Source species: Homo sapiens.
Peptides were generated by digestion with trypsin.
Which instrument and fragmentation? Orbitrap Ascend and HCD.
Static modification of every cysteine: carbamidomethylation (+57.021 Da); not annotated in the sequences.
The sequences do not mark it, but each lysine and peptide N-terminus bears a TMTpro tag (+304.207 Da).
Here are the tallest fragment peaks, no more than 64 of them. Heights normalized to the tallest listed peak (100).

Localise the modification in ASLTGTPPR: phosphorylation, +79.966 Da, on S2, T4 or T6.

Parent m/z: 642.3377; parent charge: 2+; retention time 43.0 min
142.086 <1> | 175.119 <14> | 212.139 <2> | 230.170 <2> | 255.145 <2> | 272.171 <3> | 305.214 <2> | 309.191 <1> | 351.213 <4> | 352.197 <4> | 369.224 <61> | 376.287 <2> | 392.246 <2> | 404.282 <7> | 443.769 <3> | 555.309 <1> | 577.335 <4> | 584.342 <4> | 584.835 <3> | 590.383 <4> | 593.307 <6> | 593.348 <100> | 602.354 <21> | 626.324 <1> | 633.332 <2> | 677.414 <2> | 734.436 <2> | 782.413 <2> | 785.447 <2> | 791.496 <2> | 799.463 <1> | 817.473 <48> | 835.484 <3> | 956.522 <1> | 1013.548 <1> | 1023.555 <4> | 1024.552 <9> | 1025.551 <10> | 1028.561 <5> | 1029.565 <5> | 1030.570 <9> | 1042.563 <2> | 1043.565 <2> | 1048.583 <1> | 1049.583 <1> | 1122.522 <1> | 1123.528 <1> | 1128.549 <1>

Ion(s) b4 at 677.414 and b5 at 734.436: match for T6, no match for T4. Looking at b4 at 677.414 and b5 at 734.436, the match is with T6, not with S2. The modification is on T6: ASLTGT[+79.9663]PPR.

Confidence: high
Interpreted peaks: 175.119 [y1]; 255.145 [y2-NH3]; 272.171 [y2]; 305.214 [intact tag]; 351.213 [y3-H2O]; 352.197 [y3-NH3]; 369.224 [y3]; 593.348 [p-H3PO4^2]; 633.332 [p-H2O^2]; 677.414 [b4]; 734.436 [b5]; 817.473 [b6-H3PO4]